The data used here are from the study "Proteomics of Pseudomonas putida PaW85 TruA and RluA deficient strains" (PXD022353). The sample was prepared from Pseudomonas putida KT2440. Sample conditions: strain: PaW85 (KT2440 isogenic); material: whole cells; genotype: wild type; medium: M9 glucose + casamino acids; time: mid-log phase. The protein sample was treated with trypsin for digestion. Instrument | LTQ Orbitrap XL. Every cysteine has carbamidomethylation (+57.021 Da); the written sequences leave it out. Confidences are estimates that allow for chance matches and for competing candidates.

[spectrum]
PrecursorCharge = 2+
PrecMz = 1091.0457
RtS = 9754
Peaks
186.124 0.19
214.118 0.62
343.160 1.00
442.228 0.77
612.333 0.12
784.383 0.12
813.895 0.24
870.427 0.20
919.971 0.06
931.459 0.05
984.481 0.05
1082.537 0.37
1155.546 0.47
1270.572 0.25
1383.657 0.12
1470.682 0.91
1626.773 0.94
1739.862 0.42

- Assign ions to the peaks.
  186.124: a2; 214.118: b2; 343.160: b3; 442.228: b4; 612.333: b6; 784.383: y6; 813.895: y14^2; 870.427: y15^2; 919.971: y16^2; 931.459: y7; 984.481: y17^2; 1082.537: precursor-NH3^2; 1155.546: y9; 1270.572: y10; 1383.657: y11; 1470.682: y12; 1626.773: y14; 1739.862: y15

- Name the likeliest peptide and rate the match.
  {"NVEVIGVSIDSHFTHNAWR": "99%"}

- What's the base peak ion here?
  The identity of the m/z 343.160 peak is b3: the first 3 residues (NVE), charge 1+.

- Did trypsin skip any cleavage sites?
  Zero missed sites.

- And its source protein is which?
  Thioredoxin peroxidase (tsaA, Q88NW9), residues 69 to 87.